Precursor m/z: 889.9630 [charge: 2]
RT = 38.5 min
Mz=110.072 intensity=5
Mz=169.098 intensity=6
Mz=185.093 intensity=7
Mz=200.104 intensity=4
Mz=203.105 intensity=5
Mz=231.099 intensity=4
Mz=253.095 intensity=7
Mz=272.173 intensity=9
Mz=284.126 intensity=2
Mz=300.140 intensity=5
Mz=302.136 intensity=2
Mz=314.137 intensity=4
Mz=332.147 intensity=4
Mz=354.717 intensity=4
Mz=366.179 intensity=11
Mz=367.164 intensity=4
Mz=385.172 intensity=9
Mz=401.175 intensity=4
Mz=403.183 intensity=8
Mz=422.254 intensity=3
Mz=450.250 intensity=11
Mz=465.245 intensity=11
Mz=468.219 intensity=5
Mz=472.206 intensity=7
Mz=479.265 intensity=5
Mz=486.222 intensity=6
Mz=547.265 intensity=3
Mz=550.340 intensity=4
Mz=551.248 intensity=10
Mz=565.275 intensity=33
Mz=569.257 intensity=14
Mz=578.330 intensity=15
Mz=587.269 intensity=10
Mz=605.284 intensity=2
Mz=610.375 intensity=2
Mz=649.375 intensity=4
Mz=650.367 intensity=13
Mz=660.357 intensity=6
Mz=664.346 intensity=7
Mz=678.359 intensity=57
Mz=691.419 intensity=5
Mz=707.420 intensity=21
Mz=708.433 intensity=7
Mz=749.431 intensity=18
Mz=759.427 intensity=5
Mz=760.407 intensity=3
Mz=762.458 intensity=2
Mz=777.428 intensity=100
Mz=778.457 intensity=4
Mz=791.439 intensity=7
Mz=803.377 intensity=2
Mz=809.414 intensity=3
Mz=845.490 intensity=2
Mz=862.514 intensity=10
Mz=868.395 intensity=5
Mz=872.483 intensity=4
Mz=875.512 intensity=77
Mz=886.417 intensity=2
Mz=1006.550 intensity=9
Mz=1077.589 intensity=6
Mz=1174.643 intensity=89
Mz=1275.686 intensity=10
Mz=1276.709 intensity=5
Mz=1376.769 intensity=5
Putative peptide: TTEATTPAMPAPPLQPR [firm, 99%]
PTMs: none; Monoisotopic mass: 1777.9033 Da; Explained intensity: 40%; Organism: Homo sapiens; Observed mass: 1777.911 Da; Stretches of unproven order: P13-Q15, P16-R17
Fragment assignments: 185.09 b2-H2O, 203.11 b2, 272.17 y2, 284.13 internal-TEA-H2O, 300.14 internal-PAM, 302.14 internal-TEA, 314.14 b3-H2O, 332.15 b3, 385.17 b4-H2O, 403.18 b4, 486.22 b5-H2O, 587.27 b6-H2O, 605.28 b6, 610.38 y5, 707.42 y6, 778.46 y7, 875.51 y8, 1006.55 y9, 1077.59 y10, 1174.64 y11, 1275.69 y12

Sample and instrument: Origin (species): Homo sapiens. MS2 fragmentation method: HCD.